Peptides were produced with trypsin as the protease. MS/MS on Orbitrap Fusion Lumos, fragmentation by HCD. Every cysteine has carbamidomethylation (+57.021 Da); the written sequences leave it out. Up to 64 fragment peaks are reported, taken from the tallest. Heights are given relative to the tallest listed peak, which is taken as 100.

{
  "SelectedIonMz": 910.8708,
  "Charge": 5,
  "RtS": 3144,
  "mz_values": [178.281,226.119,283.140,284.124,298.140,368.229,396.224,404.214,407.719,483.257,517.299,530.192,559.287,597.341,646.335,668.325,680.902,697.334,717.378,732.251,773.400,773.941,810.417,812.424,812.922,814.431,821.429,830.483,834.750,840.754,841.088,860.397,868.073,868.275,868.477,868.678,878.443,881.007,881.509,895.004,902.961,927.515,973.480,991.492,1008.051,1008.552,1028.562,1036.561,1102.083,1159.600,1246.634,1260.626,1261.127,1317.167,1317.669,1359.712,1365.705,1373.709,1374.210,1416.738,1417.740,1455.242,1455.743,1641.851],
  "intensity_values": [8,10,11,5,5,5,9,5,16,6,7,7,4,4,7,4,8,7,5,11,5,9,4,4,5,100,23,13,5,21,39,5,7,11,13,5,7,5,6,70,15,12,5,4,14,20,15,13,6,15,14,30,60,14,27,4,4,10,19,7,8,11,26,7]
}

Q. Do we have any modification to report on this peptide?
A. The answer is no.

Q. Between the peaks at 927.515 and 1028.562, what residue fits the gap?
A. The interval measures 101.047 and matches threonine (T), residue mass 101.048.

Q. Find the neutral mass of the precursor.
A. 4549.318 Da. Working: subtract the proton mass 1.00728 from the m/z, then multiply by 5.

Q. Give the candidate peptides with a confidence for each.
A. VLRFPNRLHQVWLEPEGMDSDLIYPQGLSMTLPAELQEK
Chance of being right: 0.99
Other possibilities: -

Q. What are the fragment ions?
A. 226.119 PQ internal, 283.140 PQG internal, 284.124 PEG internal, 298.140 PAE internal, 396.224 PQGL internal, 404.214 y3, 407.719 y7++, 483.257 PQGLS internal, 517.299 y4, 530.192 PEGMD internal, 646.335 y5, 668.325 PAELQE internal, 680.902 b11++, 717.378 y6, 773.400 b19+++, 773.941 b12++, 812.424 y15-H2O++, 812.922 y15-NH3++, 814.431 y7, 821.429 y15++, 830.483 b13++, 840.754 b21+++, 841.088 b21+++ 13C, 878.443 b22+++, 895.004 b14++, 902.961 y16++, 927.515 y8, 1008.051 b16++, 1008.552 b16++ 13C, 1028.562 y9, 1036.561 b17++, 1102.083 b18++, 1159.600 y10, 1246.634 y11, 1260.626 b21++, 1261.127 b21++ 13C, 1317.167 b22++, 1317.669 b22++ 13C, 1359.712 y12, 1373.709 b23++, 1374.210 b23++ 13C, 1416.738 y13, 1417.740 y13 13C, 1455.242 b24++, 1455.743 b24++ 13C, 1641.851 y15